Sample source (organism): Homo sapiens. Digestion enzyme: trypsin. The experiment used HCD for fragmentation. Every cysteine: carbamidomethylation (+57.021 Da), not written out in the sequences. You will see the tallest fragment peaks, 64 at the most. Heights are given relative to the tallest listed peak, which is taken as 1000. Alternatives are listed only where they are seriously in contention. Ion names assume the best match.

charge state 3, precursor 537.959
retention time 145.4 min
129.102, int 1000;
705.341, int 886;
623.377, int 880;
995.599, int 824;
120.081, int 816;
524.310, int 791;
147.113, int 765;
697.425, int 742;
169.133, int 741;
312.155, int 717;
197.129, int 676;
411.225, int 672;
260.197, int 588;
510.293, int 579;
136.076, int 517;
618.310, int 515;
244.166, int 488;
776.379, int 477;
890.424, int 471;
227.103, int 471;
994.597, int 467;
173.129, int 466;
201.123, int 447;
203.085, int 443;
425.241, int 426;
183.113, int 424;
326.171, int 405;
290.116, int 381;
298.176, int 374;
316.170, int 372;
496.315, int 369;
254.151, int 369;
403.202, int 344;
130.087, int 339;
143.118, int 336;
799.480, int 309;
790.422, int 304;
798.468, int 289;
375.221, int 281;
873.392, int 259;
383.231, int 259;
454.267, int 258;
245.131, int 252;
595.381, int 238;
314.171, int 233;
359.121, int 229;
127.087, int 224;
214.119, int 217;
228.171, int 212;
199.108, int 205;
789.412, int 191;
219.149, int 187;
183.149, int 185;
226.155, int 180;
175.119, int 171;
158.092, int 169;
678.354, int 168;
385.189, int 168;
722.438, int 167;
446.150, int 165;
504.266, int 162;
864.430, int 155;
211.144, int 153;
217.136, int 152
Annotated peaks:
m/z 129.10: y(1)-H2O+
m/z 130.09: y(1)-NH3+
m/z 147.11: y(1)+
m/z 183.15: a(2)+
m/z 211.14: b(2)+
m/z 260.20: y(2)+
m/z 312.16: int. PVD
m/z 314.17: int. VDV
m/z 359.12: int. NED
m/z 375.22: y(3)+
m/z 411.23: int. PVDV
m/z 425.24: b(4)+
m/z 446.15: int. SNED
m/z 496.32: a(5)+
m/z 504.27: y(4)+
m/z 510.29: int. PVDVV
m/z 524.31: b(5)+
m/z 595.38: a(6)+
m/z 618.31: y(5)+
m/z 623.38: b(6)+
m/z 705.34: y(6)+
m/z 722.44: b(7)+
m/z 776.38: y(7)+
m/z 873.39: y(8)-NH3+
m/z 890.42: y(8)+
Best match: LPVDVVVNASNEDLK, confident
Chemical formula: C70H118N18O25 | Calculated monoisotopic mass: 1610.8516 Da | Share of listed intensity explained: 45% | Backbone bonds with an ion: 12 of 14 | Protein match: Protein mono-ADP-ribosyltransferase PARP14 (PARP14, Q460N5) | Location: 814-828 | Species: Homo sapiens | Observed mass: 1610.855 Da | Order taken from the database: L1-P2, V3-D4
Probably mixed in: LSAMLVPVTPEVKPK (3+), giving b(2)+ 201.12, y(2)+ 244.17, b(4)+ 403.20, y(6)+ 697.43, y(7)+ 798.47, y(9)+ 994.60